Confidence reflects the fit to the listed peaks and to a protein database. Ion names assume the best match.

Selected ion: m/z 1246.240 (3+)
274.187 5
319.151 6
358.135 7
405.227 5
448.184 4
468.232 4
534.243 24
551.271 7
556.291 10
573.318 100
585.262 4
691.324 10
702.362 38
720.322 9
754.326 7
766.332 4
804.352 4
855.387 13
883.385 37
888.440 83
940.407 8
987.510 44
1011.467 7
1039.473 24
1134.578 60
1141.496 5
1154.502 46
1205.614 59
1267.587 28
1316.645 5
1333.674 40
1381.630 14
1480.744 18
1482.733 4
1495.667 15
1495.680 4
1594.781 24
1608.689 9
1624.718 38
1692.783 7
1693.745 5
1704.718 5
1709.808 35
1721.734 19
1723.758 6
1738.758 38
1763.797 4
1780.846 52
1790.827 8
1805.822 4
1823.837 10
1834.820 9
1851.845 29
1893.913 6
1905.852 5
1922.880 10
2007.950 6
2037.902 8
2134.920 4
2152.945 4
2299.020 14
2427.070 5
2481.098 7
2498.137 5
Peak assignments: 274.187: y2, 405.227: y3, 573.318: y5, 702.362: y6, 888.440: y7, 987.510: y8, 1134.578: y9, 1205.614: y10, 1333.674: y11, 1480.744: y12, 1594.781: y13, 1709.808: y14, 1780.846: y15, 556.291: y5-17, 1316.645: y11-17, 1692.783: y14-17, 319.151: b3-18, 1723.758: b30-17(2+), 358.135: internal-NNE, 448.184: internal-ADNF
Peptide: HAQGGM(cam)WYGVDINNENIADNFQAFVWEPAMVR [0.10]; or HAQGGMWYGVD(cam)INNENIADNFQAFVWEPAMVR [0.10]; or HAQGGMWYGVDINNE(cam)NIADNFQAFVWEPAMVR [0.05]; or another sequence or form [0.75]

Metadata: Sampled organism(s): Mus musculus. Recorded for this sample: material: testis; genotype: wild type; extract: PDCD5 immunoprecipitate. Protein cleavage by trypsin. Acquired on Q Exactive Plus. Fragment m/z values are singly charged equivalents where a charge could be assigned, and as recorded otherwise.